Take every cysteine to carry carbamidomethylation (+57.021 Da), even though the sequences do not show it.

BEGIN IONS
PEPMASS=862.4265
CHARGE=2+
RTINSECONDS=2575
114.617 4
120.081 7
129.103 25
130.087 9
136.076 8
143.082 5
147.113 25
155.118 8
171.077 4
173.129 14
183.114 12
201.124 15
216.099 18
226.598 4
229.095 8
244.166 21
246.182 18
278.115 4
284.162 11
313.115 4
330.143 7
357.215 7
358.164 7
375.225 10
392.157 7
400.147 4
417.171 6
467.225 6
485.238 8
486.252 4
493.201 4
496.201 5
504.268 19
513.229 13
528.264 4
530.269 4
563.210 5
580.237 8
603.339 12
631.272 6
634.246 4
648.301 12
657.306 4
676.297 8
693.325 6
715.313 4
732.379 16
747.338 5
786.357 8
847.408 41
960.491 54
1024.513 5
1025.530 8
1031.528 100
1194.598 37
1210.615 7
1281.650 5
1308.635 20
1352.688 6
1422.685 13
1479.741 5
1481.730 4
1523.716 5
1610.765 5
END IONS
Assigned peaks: y1 +K (147.11); y2 +V (246.18); y3 +E (375.23); y4 +E (504.27); y5 +V (603.34); y6 +E (732.38); y7 +D (847.41); y8 +L (960.49); y9 +A (1031.53); y10 +Y (1194.60); y11 +N (1308.64); y12 +N (1422.69); y13 +T (1523.72); y14 +S (1610.77); b2 +IS (201.12); b6 (693.33); y1-H2O (129.10); y1-NH3 (130.09); y3-H2O (357.22); b2-H2O (183.11); b3-H2O (284.16); b5-NH3 (513.23); b6-NH3 (676.30); b7-NH3 (747.34); a2 (173.13); int(TN) (216.10); int(NN) (229.10); int(NY) (278.12); int(TNN) (330.14); int(LDE) (358.16); int(NNY) (392.16); int(STNN) (417.17); imm(Y) (136.08)
Rank 1: ISTNNYALDEVEEVK - 0.99
Elemental formula: C74H118N18O29 | Intensity explained: 75% | Backbone bonds with an ion: 14 of 14 | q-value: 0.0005 | Precursor neutral mass: 1722.838 Da | Order not fixed by the main ion series: none

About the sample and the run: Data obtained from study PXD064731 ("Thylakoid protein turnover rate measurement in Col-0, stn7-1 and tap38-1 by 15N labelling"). This sample is of Arabidopsis thaliana origin. Conditions of this sample: strain: Col-0; genotype: wild type; treatment: 15N metabolic labelling. The protease used was trypsin. The instrument in this experiment was Orbitrap Exploris 240; ions were fragmented by HCD.